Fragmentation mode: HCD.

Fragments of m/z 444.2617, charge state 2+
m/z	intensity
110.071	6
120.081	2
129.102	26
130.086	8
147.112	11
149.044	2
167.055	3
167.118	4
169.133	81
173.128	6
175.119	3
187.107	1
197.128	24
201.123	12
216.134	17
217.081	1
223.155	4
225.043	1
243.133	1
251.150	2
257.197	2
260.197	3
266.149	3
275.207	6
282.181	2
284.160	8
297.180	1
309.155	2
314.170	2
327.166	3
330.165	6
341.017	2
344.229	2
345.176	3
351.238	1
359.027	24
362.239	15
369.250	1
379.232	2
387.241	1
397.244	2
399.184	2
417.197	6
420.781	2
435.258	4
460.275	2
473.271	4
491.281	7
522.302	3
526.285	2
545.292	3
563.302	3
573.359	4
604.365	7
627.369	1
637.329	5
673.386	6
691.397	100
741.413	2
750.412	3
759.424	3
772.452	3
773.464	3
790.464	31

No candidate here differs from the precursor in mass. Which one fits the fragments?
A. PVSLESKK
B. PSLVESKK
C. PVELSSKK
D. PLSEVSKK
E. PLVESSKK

A
Tally of matched b and y ions: 12 for A, 8 for B, 8 for C, 6 for D and 6 for E.

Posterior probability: 99%
Labelled peaks: y1-H2O = 129.10, y1-NH3 = 130.09, y1 = 147.11, a2 = 169.13, int SL-CO = 173.13, int VS = 187.11, b2 = 197.13, int SL = 201.12, int SK = 216.13, int ES = 217.08, int LE = 243.13, y2-H2O = 257.20, b3-H2O = 266.15, y2 = 275.21, b3 = 284.16, int ESK-H2O = 327.17, int SLE = 330.17, y3-H2O = 344.23, int ESK = 345.18, y3 = 362.24, a4 = 369.25, b4-H2O = 379.23, b4 = 397.24, int SLES = 417.20, prec-H2O++ = 435.26, y4-H2O = 473.27, y4 = 491.28, b5 = 526.29, y5 = 604.37, y6-H2O = 673.39, y6 = 691.40, b7 = 741.41, y7-H2O = 772.45, y7 = 790.46